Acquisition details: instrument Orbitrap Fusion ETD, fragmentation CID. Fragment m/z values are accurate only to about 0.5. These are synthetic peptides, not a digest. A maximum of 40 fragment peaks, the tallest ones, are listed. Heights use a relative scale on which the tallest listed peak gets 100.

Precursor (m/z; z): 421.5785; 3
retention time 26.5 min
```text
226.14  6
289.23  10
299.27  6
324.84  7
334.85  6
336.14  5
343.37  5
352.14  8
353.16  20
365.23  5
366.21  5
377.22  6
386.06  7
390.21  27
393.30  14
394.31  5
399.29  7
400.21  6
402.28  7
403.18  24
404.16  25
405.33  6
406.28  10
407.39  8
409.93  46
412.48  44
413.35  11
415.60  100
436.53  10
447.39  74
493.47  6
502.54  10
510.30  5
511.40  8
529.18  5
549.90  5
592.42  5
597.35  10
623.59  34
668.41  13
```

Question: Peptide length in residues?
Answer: Its length is 11 residues.

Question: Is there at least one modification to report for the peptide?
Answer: No modifications to list.

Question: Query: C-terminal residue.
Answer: Lysine, written K.

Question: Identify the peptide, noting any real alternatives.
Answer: QLQPQASLHLK, probability 0.99

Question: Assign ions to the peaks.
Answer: 510.30 = y4; 597.35 = y5; 299.27 = y5^2; 668.41 = y6; 334.85 = y6^2; 447.39 = y8^2; 511.40 = y9^2; 377.22 = b7^2; 352.14 = b3-H2O; 353.16 = b3-NH3; 289.23 = b5-H2O^2; 502.54 = b9^2 or y9-H2O^2; 415.60 = precursor-H2O^3

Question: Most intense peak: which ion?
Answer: m/z 415.60 is due to precursor-H2O^3, that is, the whole peptide after loss of water.